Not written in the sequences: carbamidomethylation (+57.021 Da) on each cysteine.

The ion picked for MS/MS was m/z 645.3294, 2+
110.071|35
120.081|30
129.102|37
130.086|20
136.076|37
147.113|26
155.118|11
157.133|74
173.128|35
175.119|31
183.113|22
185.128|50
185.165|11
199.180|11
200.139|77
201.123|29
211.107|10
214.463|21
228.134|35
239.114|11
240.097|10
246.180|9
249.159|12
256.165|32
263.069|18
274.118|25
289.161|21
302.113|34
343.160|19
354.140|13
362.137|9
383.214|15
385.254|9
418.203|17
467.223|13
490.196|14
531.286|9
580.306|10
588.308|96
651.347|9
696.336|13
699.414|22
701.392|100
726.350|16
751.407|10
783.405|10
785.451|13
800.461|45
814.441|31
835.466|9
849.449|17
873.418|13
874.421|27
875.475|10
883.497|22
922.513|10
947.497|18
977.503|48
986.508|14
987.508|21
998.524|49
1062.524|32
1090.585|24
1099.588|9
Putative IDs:
* NLDM[Oxidation]VLGLENR 99%
Mods: oxidation on M4; Formula: C53H92N16O19S; Monoisotopic mass: 1288.6445 Da; Matched intensity: 38%; Cleavages seen: 9 of 10; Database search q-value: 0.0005; Observed mass: 1288.644 Da
Ion assignments:
175.119: y1
200.139: a2
211.107: b2-NH3
228.134: b2
289.161: y2
343.160: b3
362.137: int(DM[Oxidation]V)
418.203: y3
490.196: b4
531.286: y4
588.308: y5
701.392: y6
800.461: y7
883.497: y8-CH4SO
947.497: y8
998.524: y9-CH4SO
1062.524: y9

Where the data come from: Recorded for this sample: organism: microbial mat metagenome (Epsilon- and Gammaproteobacteria); material: filamentous microbial biofilm; setting: shallow-water marine gas vent, about 3 m depth; extract: total protein, Laemmli buffer and urea, in-gel trypsin digest; method: label-free nanoLC-MS/MS, C18, Q Exactive HF, data-dependent acquisition. Proteins were subjected to digestion with trypsin.